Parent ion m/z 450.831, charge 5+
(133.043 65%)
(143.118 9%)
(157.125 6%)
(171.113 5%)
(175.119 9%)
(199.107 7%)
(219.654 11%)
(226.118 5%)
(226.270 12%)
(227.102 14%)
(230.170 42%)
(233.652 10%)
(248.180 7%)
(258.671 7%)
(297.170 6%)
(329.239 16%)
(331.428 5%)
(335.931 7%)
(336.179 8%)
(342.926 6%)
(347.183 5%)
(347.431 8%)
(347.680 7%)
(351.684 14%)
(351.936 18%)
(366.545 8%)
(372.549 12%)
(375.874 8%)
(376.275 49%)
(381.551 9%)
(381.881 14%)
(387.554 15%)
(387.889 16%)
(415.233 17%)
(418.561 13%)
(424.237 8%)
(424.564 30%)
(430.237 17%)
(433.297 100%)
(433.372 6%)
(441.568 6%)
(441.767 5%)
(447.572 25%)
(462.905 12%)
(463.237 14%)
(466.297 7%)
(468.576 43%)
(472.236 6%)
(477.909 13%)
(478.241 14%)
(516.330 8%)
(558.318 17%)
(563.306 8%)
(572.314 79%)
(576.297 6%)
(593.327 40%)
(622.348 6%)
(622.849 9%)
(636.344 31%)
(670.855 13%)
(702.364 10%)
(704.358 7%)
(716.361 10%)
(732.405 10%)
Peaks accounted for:
imm C(cam): 133.04
PE-CO internal: 199.11
PE internal: 227.10
intact tag: 230.17
b2²⁺: 233.65
y3²⁺: 297.17
b1: 329.24
y1: 376.28
b8³⁺: 381.88
b9³⁺: 424.56
y2: 433.30
b2: 466.30
b10³⁺: 477.91
b10³⁺ 13C: 478.24
b8-H2O²⁺: 563.31
b8²⁺: 572.31
y3-NH3: 576.30
y3: 593.33
b9²⁺: 636.34
y4-H2O: 704.36
b10²⁺: 716.36
Interpretation: [TMT6plex]-VHTGERPHQC[Carbamidomethyl]PEC[Carbamidomethyl]GK[TMT6plex] [near certain]
Chemical formula: C88[13C]8H154N28[15N]2O28S2; Theoretical neutral mass: 2249.1199 Da; Cleavages seen: 8 of 14; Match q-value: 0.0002; From protein: DNA-binding protein REPIN1 (REPIN1, Q9BWE0); Residues: 257-271; Organism: Homo sapiens

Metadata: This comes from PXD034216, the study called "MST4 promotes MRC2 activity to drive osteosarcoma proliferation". Origin (species): Homo sapiens. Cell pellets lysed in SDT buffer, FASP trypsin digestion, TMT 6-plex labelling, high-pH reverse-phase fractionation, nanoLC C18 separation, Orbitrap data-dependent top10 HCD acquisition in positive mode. Sample conditions: strain: SaOS-2; material: osteosarcoma cells; tmt mix: MST4 overexpression and empty vector control, three replicates each. The proteins had been digested by trypsin. Fragment spectra were generated by HCD and measured on Orbitrap Fusion.